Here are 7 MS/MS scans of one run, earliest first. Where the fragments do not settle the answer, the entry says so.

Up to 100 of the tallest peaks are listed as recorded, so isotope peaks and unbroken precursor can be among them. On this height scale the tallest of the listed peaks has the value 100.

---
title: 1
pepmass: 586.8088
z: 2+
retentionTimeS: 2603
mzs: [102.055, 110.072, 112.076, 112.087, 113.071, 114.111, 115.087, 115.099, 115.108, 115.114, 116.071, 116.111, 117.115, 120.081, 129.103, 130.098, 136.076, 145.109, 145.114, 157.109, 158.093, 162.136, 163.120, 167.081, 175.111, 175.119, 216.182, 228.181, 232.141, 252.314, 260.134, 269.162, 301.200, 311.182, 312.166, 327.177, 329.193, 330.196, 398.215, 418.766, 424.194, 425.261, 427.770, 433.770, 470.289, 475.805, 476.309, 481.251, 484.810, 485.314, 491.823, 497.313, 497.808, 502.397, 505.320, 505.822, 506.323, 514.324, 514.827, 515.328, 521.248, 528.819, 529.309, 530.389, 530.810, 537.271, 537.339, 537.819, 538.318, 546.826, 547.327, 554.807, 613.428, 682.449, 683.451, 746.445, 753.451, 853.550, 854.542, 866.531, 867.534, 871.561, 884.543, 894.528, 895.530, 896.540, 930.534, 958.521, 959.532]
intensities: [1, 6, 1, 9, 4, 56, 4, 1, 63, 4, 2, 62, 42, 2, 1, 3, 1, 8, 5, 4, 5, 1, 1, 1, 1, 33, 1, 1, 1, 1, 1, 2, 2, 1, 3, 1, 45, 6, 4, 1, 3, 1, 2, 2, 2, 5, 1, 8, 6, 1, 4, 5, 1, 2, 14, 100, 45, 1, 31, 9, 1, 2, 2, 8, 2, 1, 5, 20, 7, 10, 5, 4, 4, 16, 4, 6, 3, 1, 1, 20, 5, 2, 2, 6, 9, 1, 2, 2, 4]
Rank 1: [iTRAQ4plex]-LK[iTRAQ4plex]M[Oxidation]S[Phospho]PGR 99%
Chemical formula: C41[13C]6H86N13[15N]2O15PS | Calculated mass: 1171.6028 Da | Mass error: +0.2 ppm | Bonds covered: 4 of 6 | Source protein: Transcription factor 20 (Tcf20, Q9EPQ8) | Residues: 1044-1050 | Order not fixed by the main ion series: L1-K2, M3-S4
Fragment matches: imm(R-NH3) = 112.087; reporter ion = 114.111; reporter ion = 115.108; reporter ion = 115.114; reporter ion = 116.111; reporter ion = 117.115; whole tag = 145.109; y1-H2O = 157.109; y1-NH3 = 158.093; y1 = 175.119; y2 = 232.141; y3-H2O = 311.182; y3-NH3 = 312.166; y3 = 329.193; y3 isotope = 330.196; y4-H3PO4 = 398.215; a2 = 502.397; b2 = 530.389; parent-H3PO4++ = 537.819; parent-H3PO4++ isotope = 538.318; parent-CH4SO++ = 554.807; b3-CH4SO = 613.428; b4-H3PO4 = 746.445

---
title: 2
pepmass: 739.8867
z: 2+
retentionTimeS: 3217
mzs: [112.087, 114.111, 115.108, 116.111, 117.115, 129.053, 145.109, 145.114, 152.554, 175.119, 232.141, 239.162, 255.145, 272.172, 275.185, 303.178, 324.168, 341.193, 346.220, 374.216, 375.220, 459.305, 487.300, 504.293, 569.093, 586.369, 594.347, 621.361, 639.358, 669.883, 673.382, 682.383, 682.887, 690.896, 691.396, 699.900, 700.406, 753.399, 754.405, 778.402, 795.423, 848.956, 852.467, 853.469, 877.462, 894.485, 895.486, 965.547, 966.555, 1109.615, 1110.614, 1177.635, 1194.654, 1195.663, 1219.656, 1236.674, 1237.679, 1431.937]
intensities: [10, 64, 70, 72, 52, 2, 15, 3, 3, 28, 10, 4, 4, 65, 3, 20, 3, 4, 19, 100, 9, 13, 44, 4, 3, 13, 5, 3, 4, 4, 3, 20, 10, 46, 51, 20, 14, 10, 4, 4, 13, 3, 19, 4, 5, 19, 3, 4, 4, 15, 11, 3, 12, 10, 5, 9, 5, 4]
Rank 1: [iTRAQ4plex]-SAAIVNSPRS[Phospho]PR 95%
Chemical formula: C56[13C]3H104N20[15N]O21P | Calculated mass: 1477.7524 Da | Mass error: +4.3 ppm | Bonds covered: 7 of 11 | Source protein: DNA-binding protein Rfx5 (Rfx5, Q9JL61) | Residues: 529-540 | Order not fixed by the main ion series: N6-S10
Fragment matches: imm(R-NH3) = 112.087; reporter ion = 114.111; reporter ion = 115.108; reporter ion = 116.111; reporter ion = 117.115; whole tag = 145.109; y1 = 175.119; b1 = 232.141; y2-NH3 = 255.145; y2 = 272.172; a2 = 275.185; b2 = 303.178; y3-H3PO4 = 341.193; a3 = 346.220; b3 = 374.216; b3 isotope = 375.220; a4 = 459.305; b4 = 487.300; y9-H3PO4++ = 504.293; b5 = 586.369; y5-H3PO4 = 594.347; parent-H3PO4++ = 690.896; parent-H3PO4++ isotope = 691.396; y7-H3PO4 = 795.423; y8-H3PO4 = 894.485; y8-H3PO4 isotope = 895.486; b10-H3PO4 = 1109.615; b10-H3PO4 isotope = 1110.614

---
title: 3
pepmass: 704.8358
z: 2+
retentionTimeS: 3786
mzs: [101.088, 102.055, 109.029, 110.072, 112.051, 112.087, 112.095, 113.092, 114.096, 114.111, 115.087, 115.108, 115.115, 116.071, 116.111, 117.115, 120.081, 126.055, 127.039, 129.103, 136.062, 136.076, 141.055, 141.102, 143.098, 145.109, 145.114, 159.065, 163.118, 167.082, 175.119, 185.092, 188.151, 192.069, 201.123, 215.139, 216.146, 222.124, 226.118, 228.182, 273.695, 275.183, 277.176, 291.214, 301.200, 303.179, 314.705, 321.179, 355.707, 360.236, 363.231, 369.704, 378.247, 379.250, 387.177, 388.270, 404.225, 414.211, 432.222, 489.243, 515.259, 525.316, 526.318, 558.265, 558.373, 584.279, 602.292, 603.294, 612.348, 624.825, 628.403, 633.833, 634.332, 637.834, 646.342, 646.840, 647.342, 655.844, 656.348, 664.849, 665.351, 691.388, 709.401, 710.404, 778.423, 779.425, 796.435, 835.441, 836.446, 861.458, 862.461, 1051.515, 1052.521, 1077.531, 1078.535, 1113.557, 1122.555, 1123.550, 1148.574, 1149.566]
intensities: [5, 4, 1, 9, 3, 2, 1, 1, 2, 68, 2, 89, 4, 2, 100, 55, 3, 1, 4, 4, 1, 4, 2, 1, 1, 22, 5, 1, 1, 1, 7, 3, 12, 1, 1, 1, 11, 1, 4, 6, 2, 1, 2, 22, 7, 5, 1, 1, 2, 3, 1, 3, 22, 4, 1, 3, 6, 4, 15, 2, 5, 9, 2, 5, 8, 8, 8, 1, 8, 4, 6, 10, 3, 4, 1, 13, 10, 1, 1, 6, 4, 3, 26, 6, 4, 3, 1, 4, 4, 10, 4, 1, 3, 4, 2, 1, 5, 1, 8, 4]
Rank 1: [iTRAQ4plex]-ASETS[Phospho]PSFSK[iTRAQ4plex] 95%
Chemical formula: C52[13C]6H94N13[15N]2O23P | Calculated mass: 1407.6527 Da | Mass error: +3.1 ppm | Bonds covered: 8 of 9 | Source protein: Ataxin-2 (Atxn2, O70305) | Residues: 737-746 | Order not fixed by the main ion series: T4-S5
Fragment matches: imm(E) = 102.055; reporter ion = 114.111; reporter ion = 115.108; reporter ion = 115.115; reporter ion = 116.111; reporter ion = 117.115; imm(F) = 120.081; whole tag = 145.109; internal PS-H2O = 167.082; internal PS = 185.092; a1 = 188.151; b1 = 216.146; a2 = 275.183; y1 = 291.214; b2 = 303.179; y2-H2O = 360.236; y2 = 378.247; y2 isotope = 379.250; a3 = 404.225; b3-H2O = 414.211; b3 = 432.222; b4-H2O = 515.259; y3 = 525.316; y3 isotope = 526.318; b5-H3PO4 = 602.292; b5-H3PO4 isotope = 603.294; y4 = 612.348; parent-H3PO4++ = 655.844; parent-H3PO4++ isotope = 656.348; y5-H2O = 691.388; y5 = 709.401; y5 isotope = 710.404; y6-H3PO4 = 778.423; y6-H3PO4 isotope = 779.425

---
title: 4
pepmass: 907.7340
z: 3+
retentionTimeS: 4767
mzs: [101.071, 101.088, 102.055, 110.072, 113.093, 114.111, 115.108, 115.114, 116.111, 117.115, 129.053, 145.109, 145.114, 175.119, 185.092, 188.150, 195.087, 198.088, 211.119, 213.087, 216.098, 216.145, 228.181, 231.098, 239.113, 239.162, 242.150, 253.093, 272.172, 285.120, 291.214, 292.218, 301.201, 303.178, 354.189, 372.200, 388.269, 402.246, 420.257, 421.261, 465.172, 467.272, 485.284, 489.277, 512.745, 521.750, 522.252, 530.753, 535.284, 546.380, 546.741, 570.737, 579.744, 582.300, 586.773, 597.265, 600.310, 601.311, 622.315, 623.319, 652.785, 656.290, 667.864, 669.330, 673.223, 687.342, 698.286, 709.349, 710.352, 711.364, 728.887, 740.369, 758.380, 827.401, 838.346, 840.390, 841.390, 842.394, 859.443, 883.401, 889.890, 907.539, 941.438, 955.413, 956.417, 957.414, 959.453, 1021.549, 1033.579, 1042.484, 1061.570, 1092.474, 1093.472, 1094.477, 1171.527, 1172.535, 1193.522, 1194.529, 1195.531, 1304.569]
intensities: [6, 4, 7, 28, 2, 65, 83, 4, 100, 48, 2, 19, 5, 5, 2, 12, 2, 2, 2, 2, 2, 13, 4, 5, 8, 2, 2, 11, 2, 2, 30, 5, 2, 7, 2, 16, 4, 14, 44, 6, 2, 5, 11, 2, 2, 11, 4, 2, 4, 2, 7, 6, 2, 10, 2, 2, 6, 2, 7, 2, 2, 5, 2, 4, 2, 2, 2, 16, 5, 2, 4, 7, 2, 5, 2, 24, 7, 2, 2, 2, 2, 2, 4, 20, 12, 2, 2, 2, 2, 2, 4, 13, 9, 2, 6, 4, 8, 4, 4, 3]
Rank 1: [iTRAQ4plex]-ASS[Phospho]IDSASNTELQTHDMSSDEK[iTRAQ4plex] 98%
Chemical formula: C100[13C]6H174N29[15N]2O48PS | Calculated mass: 2720.1728 Da | Mass error: +2.7 ppm | Bonds covered: 12 of 21 | Source protein: Lipopolysaccharide-responsive and beige-like anchor protein (Lrba, Q9ESE1) | Residues: 998-1019 | Order not fixed by the main ion series: S3-D5, S6-Q13
Fragment matches: imm(Q) = 101.071; imm(E) = 102.055; imm(H) = 110.072; reporter ion = 114.111; reporter ion = 115.108; reporter ion = 115.114; reporter ion = 116.111; reporter ion = 117.115; whole tag = 145.109; a1 = 188.150; internal NT-H2O = 198.088; internal TH-CO = 211.119; internal TE-H2O = 213.087; internal NT = 216.098; b1 = 216.145; internal TE = 231.098; internal TH = 239.113; internal LQ = 242.150; internal HD = 253.093; y1 = 291.214; y1 isotope = 292.218; b2 = 303.178; b3-H3PO4 = 372.200; y2-H2O = 402.246; y2 = 420.257; y2 isotope = 421.261; b4-H3PO4 = 485.284; y3 = 535.284; y8++ = 546.741; y9++ = 597.265; b5-H3PO4 = 600.310; b5-H3PO4 isotope = 601.311; y4 = 622.315; y4 isotope = 623.319; y10-NH3++ = 652.785; b6-H3PO4 = 687.342; b5 = 698.286; y5 = 709.349; y5 isotope = 710.352; b7-H3PO4 = 758.380; b7-H2O = 838.346; y6 = 840.390; y6 isotope = 841.390; y6 2nd isotope = 842.394; y7 = 955.413; y7 isotope = 956.417; y7 2nd isotope = 957.414; b9-H3PO4 = 959.453; y8 = 1092.474; y8 isotope = 1093.472; y8 2nd isotope = 1094.477; y9 = 1193.522; y9 isotope = 1194.529; y9 2nd isotope = 1195.531

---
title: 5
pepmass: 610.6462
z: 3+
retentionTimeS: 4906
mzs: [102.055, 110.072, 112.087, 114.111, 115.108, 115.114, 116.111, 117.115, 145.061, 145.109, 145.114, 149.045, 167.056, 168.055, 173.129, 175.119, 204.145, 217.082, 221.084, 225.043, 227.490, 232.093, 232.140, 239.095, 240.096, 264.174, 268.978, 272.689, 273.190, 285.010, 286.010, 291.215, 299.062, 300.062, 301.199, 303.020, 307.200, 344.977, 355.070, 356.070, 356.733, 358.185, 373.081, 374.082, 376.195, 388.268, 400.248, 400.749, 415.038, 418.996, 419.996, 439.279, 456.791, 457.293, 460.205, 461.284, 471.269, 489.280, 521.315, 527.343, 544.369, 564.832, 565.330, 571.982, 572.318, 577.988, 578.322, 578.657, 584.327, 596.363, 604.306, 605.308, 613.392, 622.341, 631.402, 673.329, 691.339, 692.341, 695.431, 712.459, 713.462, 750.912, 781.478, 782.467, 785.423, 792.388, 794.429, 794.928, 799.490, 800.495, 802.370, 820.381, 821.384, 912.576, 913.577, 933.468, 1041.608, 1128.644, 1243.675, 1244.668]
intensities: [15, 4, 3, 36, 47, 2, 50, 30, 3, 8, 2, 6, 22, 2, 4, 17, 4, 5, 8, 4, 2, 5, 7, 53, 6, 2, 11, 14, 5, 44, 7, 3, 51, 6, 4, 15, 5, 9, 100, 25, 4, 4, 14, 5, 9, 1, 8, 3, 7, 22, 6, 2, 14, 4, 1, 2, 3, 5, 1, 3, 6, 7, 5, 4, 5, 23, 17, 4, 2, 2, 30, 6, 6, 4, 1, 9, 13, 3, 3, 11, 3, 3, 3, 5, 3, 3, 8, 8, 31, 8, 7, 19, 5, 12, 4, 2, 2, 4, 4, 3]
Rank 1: [iTRAQ4plex]-SGSLDSELSVS[Phospho]PK[iTRAQ4plex]R 98%
Chemical formula: C68[13C]6H129N20[15N]2O29P | Calculated mass: 1828.9175 Da | Mass error: -0.4 ppm | Bonds covered: 9 of 13 | Source protein: A-kinase anchor protein 13 (Akap13, E9Q394) | Residues: 2682-2695 | Order not fixed by the main ion series: G2-S3, S9-S11, P12-K13
Fragment matches: imm(E) = 102.055; imm(R-NH3) = 112.087; reporter ion = 114.111; reporter ion = 115.108; reporter ion = 115.114; reporter ion = 116.111; reporter ion = 117.115; whole tag = 145.109; y1 = 175.119; a1 = 204.145; b1 = 232.140; y3-NH3++ = 264.174; y3++ = 272.689; y3++ isotope = 273.190; y4-H3PO4++ = 307.200; y5-H3PO4++ = 356.733; b3-H2O = 358.185; b3 = 376.195; y6-H3PO4++ = 400.248; y6-H3PO4++ isotope = 400.749; y7-H3PO4++ = 456.791; y7-H3PO4++ isotope = 457.293; a4 = 461.284; b4-H2O = 471.269; b4 = 489.280; y8-H3PO4++ = 521.315; y3-NH3 = 527.343; y3 = 544.369; y9-H3PO4++ = 564.832; y9-H3PO4++ isotope = 565.330; parent-H3PO4+++ = 577.988; parent-H3PO4+++ isotope = 578.322; parent-H3PO4+++ 2nd isotope = 578.657; b5 = 604.306; b5 isotope = 605.308; y4-H3PO4 = 613.392; y10-H3PO4++ = 622.341; b6-H2O = 673.329; b6 = 691.339; b6 isotope = 692.341; y5-H3PO4 = 712.459; y5-H3PO4 isotope = 713.462; y13-H3PO4++ = 750.912; a7 = 792.388; y6-H3PO4 = 799.490; y6-H3PO4 isotope = 800.495; b7-H2O = 802.370; b7 = 820.381; b7 isotope = 821.384; y7-H3PO4 = 912.576; y7-H3PO4 isotope = 913.577; b8 = 933.468; y9-H3PO4 = 1128.644; y10-H3PO4 = 1243.675; y10-H3PO4 isotope = 1244.668

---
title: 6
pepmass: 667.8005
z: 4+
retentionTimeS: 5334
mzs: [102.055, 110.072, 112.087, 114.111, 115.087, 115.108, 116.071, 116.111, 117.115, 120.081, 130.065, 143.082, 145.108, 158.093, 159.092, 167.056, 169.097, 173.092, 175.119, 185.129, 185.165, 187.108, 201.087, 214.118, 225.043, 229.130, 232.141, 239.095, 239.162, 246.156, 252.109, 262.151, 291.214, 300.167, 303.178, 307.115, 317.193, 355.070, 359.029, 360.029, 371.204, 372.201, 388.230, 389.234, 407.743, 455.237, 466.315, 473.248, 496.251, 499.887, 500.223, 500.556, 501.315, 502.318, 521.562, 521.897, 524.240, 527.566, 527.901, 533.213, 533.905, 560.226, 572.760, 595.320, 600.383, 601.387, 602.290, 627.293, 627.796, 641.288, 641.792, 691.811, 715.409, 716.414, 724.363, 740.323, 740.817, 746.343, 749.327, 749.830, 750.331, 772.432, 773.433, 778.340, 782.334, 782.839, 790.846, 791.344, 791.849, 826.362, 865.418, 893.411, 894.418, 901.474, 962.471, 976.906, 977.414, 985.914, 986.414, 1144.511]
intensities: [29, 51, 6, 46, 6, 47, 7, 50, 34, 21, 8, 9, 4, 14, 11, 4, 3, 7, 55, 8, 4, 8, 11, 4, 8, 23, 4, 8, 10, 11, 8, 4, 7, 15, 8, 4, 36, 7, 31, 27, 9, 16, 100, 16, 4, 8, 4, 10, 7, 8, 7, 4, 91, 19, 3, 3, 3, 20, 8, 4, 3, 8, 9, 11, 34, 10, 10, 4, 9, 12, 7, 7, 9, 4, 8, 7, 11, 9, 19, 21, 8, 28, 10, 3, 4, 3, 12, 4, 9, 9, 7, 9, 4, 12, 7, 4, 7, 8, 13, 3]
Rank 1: [iTRAQ4plex]-SAS[Phospho]TESGFHNHTDTAEGDVLAAAR 85% / [iTRAQ4plex]-SAST[Phospho]ESGFHNHTDTAEGDVLAAAR 5% / [iTRAQ4plex]-SASTES[Phospho]GFHNHTDTAEGDVLAAAR 5%
Chemical formula: C104[13C]3H167N33[15N]O44P | Calculated mass: 2667.1684 Da | Mass error: +1.7 ppm | Bonds covered: 11 of 23 | Source protein: Amyloid-beta A4 precursor protein-binding family A member 1 (Apba1, B2RUJ5) | Residues: 82-105 | Order not fixed by the main ion series: S3-A15
Fragment matches (top candidate): imm(E) = 102.055; imm(H) = 110.072; imm(R-NH3) = 112.087; reporter ion = 114.111; internal AA-CO = 115.087; reporter ion = 115.108; reporter ion = 116.111; reporter ion = 117.115; imm(F) = 120.081; internal AA = 143.082; whole tag = 145.108; y1-NH3 = 158.093; internal TA = 173.092; y1 = 175.119; internal LA = 185.129; internal AE = 201.087; internal AAA = 214.118; y2-NH3 = 229.130; b1 = 232.141; y2 = 246.156; internal HN = 252.109; y3-NH3 = 300.167; b2 = 303.178; y3 = 317.193; y4-NH3 = 371.204; b3-H3PO4 = 372.201; y4 = 388.230; y4 isotope = 389.234; b4-H3PO4 = 473.248; y5 = 501.315; y5 isotope = 502.318; b10-H3PO4++ = 572.760; y6 = 600.383; y6 isotope = 601.387; b5-H3PO4 = 602.290; b11-H3PO4++ = 641.288; b11-H3PO4++ isotope = 641.792; b12-H3PO4++ = 691.811; y7 = 715.409; y7 isotope = 716.414; b7-H3PO4 = 746.343; b13-H3PO4++ = 749.327; b13-H3PO4++ isotope = 749.830; b13-H3PO4++ 2nd isotope = 750.331; y8 = 772.432; y8 isotope = 773.433; b8-H3PO4 = 893.411; b8-H3PO4 isotope = 894.418; y9 = 901.474; b18-H3PO4++ = 985.914; b18-H3PO4++ isotope = 986.414; b10-H3PO4 = 1144.511

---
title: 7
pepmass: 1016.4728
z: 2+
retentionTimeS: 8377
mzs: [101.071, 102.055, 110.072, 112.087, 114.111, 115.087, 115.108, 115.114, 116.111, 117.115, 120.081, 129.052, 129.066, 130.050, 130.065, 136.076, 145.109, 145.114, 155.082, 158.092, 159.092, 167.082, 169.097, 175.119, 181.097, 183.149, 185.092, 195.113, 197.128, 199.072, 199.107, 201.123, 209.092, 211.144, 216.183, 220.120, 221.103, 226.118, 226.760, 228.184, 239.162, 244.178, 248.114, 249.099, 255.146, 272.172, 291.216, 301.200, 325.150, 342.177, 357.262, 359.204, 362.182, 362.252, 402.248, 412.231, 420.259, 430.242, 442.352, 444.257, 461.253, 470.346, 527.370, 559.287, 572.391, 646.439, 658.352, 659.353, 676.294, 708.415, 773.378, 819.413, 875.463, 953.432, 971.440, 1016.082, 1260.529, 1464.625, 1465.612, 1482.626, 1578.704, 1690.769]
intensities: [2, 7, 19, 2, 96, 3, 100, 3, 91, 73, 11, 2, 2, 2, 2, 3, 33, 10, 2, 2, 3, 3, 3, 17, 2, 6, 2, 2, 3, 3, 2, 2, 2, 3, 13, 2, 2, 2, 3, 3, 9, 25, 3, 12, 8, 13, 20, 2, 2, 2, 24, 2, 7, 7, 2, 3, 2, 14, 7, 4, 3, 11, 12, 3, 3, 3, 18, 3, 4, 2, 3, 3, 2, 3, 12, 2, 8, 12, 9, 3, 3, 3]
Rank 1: [iTRAQ4plex]-VLLGFS[Phospho]SDESDVEASPR 40% / [iTRAQ4plex]-VLLGFSSDES[Phospho]DVEASPR 35% / [iTRAQ4plex]-VLLGFSS[Phospho]DESDVEASPR 20%
Source protein: Inner nuclear membrane protein Man1 (Lemd3, Q9WU40) | Residues: 131-147
Fragment matches (top candidate): imm(E) = 102.055; imm(R-NH3) = 112.087; reporter ion = 114.111; reporter ion = 115.108; reporter ion = 115.114; reporter ion = 116.111; reporter ion = 117.115; imm(F) = 120.081; whole tag = 145.109; y1-NH3 = 158.092; internal SP-H2O = 167.082; y1 = 175.119; internal SP = 185.092; a1 = 216.183; b1 = 244.178; y2-NH3 = 255.146; y2 = 272.172; y3-NH3 = 342.177; b2 = 357.262; y3 = 359.204; y4-H2O = 412.231; y4 = 430.242; a3 = 442.352; b3 = 470.346; b4 = 527.370; y5 = 559.287; y6 = 658.352; y6 isotope = 659.353; y7 = 773.378; y9-H2O = 971.440; y12-H3PO4 = 1260.529; y14-H3PO4 = 1464.625

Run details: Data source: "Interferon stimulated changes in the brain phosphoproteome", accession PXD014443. Sample organism: Mus musculus. Recorded for this sample: material: primary astrocytes; extract: singly phosphorylated peptides; fraction: 2. The digesting enzyme was trypsin. Mass spectrometer used: Q Exactive.